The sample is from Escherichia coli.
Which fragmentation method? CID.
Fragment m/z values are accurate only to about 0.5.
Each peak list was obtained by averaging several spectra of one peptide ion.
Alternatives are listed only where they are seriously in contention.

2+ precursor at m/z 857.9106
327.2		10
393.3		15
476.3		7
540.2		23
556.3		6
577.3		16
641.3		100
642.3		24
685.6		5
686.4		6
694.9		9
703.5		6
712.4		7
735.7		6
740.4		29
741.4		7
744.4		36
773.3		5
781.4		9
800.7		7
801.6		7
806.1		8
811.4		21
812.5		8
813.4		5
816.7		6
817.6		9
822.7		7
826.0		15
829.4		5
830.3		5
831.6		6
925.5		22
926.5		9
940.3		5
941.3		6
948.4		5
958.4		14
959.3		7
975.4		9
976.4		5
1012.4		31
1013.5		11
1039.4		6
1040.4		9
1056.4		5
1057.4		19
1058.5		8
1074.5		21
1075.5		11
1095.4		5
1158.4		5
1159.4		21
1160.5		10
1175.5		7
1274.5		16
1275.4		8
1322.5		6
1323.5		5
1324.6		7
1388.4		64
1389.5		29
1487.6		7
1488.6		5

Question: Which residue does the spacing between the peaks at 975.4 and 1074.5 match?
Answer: The gap is 99.1, which matches valine (V), residue mass 99.1.

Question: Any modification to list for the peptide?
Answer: Yes, this peptide has oxidation on M6 and oxidation on M13.

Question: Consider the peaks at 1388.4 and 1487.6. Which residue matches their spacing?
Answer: The peaks are 99.2 apart, matching valine (V) with residue mass 99.1.

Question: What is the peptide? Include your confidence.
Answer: NLVNDM(ox)SNAVTFM(ox)VK - 99%

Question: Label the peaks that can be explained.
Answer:
327.2  b3+
393.3  y3+
540.2  y4+
556.3  b5+
641.3  y5+
642.3  y5+ isotope
694.9  y12++
740.4  y6+
741.4  y6+ isotope
744.4  y13++
773.3  b7-NH3+
811.4  y7+
812.5  y7+ isotope
925.5  y8+
926.5  y8+ isotope
958.4  b9-NH3+
959.3  b9-NH3+ isotope
975.4  b9+
976.4  b9+ isotope
1012.4  y9+
1013.5  y9+ isotope
1056.4  b10-H2O+
1057.4  b10-NH3+
1058.5  b10-NH3+ isotope
1074.5  b10+
1075.5  b10+ isotope
1158.4  b11-NH3+
1159.4  y10+
1160.5  y10+ isotope
1175.5  b11+
1274.5  y11+
1275.4  y11+ isotope
1322.5  b12+
1323.5  b12+ isotope
1388.4  y12+
1389.5  y12+ isotope
1487.6  y13+
1488.6  y13+ isotope

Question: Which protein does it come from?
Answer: Serine/threonine transporter SstT (sstT, P0AGE4), residues 172 to 186.

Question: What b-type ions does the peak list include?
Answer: b3, b5, b9, b10, b11 and b12.